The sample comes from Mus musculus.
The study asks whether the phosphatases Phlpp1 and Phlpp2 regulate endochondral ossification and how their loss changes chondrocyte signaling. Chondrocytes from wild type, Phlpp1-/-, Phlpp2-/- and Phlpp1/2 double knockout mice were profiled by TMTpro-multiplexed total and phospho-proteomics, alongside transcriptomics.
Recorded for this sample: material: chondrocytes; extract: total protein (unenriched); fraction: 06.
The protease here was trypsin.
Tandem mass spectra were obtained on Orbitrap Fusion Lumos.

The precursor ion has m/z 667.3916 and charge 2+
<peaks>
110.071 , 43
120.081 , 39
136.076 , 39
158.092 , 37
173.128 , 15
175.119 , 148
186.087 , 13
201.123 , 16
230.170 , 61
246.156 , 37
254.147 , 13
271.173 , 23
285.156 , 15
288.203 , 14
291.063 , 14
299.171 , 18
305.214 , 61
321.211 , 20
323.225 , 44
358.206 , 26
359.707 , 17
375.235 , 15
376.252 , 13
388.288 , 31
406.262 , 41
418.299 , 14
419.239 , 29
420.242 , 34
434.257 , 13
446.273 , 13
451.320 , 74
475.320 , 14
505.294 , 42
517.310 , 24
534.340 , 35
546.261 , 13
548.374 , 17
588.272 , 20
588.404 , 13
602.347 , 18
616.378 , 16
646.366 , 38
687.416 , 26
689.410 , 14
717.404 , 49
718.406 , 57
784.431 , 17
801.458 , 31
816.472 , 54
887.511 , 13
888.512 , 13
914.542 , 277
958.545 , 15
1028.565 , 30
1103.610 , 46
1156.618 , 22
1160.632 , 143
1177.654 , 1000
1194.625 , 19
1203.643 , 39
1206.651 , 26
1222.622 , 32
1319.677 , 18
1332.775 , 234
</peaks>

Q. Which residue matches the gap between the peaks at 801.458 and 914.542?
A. The step is 113.084; leucine or isoleucine (L/I) has residue mass 113.084 and matches it.

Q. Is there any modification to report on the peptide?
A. Yes. Modification entry: a TMTpro tag on the N-terminus.

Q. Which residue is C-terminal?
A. Arginine, written R.

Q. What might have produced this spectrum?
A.
1) [TMTpro]-DINAVAASLR, 99%

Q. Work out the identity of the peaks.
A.
158.092: y(1)-NH3
175.119: y(1)
271.173: y(2)-NH3
285.156: int(NAV)
288.203: y(2)
299.171: int(INA)
305.214: cleaved tag
358.206: y(3)-NH3
375.235: y(3)
420.242: b(1)
446.273: y(4)
517.310: y(5)
616.378: y(6)
687.416: y(7)
718.406: b(4)
784.431: y(8)-NH3
801.458: y(8)
888.512: b(6)
914.542: y(9)
1028.565: b(8)-H2O

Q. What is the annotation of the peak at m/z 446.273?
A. The ion y(4) gives the peak at m/z 446.273; it corresponds to the last 4 residues (ASLR), charge 1+.

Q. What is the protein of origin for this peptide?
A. eIF5-mimic protein 2 (Bzw1, Q9CQC6), residues 198 to 207.